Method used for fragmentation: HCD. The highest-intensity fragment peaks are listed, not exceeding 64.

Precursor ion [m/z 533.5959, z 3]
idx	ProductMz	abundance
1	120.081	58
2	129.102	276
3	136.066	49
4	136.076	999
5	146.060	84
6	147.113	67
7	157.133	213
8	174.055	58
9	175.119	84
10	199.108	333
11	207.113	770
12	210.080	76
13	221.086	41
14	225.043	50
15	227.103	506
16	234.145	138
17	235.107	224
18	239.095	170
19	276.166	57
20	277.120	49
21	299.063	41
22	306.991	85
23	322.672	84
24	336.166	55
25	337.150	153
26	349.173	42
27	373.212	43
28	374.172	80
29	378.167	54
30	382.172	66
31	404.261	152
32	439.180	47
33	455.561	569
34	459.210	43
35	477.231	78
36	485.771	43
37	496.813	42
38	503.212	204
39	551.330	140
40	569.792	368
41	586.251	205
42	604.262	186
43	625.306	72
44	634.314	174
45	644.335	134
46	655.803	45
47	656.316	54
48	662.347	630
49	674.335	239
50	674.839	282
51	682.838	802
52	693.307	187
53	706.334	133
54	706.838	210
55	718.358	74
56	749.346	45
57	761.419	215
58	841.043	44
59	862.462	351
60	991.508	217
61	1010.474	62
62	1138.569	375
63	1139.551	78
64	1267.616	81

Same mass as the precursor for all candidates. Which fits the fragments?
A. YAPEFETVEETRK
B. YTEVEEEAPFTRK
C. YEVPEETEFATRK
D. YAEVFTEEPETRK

The answer is A. Matches among the b and y ions: 13 for A, 5 for B, 3 for C and 5 for D.

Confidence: 99%
Assigned peaks: 120.081 (immonium F) | 129.102 (y1-H2O) | 136.076 (immonium Y) | 147.113 (y1) | 199.108 (int(PE-CO)) | 207.113 (a2) | 227.103 (int(PE)) | 235.107 (b2) | 277.120 (int(EF)) | 322.672 (y5-H2O²⁺) | 374.172 (int(PEF)) | 378.167 (int(FET)) | 404.261 (y3) | 455.561 (y11³⁺) | 459.210 (int(ETVE)) | 477.231 (int(FETV)) | 503.212 (int(PEFE)) | 569.792 (y9²⁺) | 604.262 (int(PEFET)) | 625.306 (y10-H2O²⁺) | 634.314 (y10²⁺) | 644.335 (y5-H2O) | 662.347 (y5) | 682.838 (y11²⁺) | 718.358 (y12²⁺) | 761.419 (y6) | 862.462 (y7) | 991.508 (y8) | 1138.569 (y9) | 1267.616 (y10)